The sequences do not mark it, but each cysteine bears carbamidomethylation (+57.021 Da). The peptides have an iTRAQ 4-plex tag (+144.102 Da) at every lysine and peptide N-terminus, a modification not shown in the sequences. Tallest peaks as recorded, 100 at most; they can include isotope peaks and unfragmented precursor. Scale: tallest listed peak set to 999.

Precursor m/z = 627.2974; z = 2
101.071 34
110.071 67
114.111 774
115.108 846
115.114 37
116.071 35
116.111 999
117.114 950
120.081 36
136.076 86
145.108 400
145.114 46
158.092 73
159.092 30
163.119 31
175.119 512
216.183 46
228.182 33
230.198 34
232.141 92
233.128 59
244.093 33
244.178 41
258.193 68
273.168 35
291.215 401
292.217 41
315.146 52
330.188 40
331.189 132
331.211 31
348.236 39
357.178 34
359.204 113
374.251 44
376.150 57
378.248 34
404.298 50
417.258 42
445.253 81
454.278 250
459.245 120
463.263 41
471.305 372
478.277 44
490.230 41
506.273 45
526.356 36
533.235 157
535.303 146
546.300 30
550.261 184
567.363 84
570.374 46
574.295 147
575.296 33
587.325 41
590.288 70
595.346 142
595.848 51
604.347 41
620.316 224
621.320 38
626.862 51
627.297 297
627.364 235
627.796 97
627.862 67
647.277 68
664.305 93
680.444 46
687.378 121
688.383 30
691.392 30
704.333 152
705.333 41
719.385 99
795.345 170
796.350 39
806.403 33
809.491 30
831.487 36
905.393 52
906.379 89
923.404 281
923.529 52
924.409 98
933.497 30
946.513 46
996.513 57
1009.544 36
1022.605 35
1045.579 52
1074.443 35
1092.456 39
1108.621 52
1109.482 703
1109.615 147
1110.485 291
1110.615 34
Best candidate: WQMNPYDR (confident)
Modifications: only the fixed ones
Molecular formula: C53[13C]3H80N15[15N]O15S
Calculated mass: 1252.5781 Da
Intensity explained: 54%
Cleavages seen: 5 of 7
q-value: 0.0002
From protein: ATP-dependent RNA helicase DDX1 (Ddx1, Q91VR5)
Order not shown by the fragments: P5-D7
Matched peaks: 116.111 reporter ion, 117.114 reporter ion, 115.108 reporter ion, 114.111 reporter ion, 175.119 y1, 145.108 whole tag, 627.297 precursor²⁺, 923.404 y7, 550.261 y4, 795.345 y6, 533.235 y4-NH3, 704.333 b4, 331.189 b1, 459.245 b2, 924.409 y7 isotope, 627.796 precursor²⁺ isotope, 664.305 y5, 906.379 y7-NH3, 136.076 imm. Y, 158.092 y1-NH3, 590.288 b3, 647.277 y5-NH3, 376.150 internal PYD, 905.393 y7-H2O, 705.333 b4 isotope, 796.350 y6 isotope, 115.114 reporter ion, 101.071 imm. Q, 159.092 imm. W

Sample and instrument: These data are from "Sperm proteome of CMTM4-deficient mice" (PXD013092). The sample derives from Mus musculus. Sample details: material: sperm; itraq mix: Cmtm4 knockout and wild type. Digestion was done with trypsin. Instrument = Q Exactive.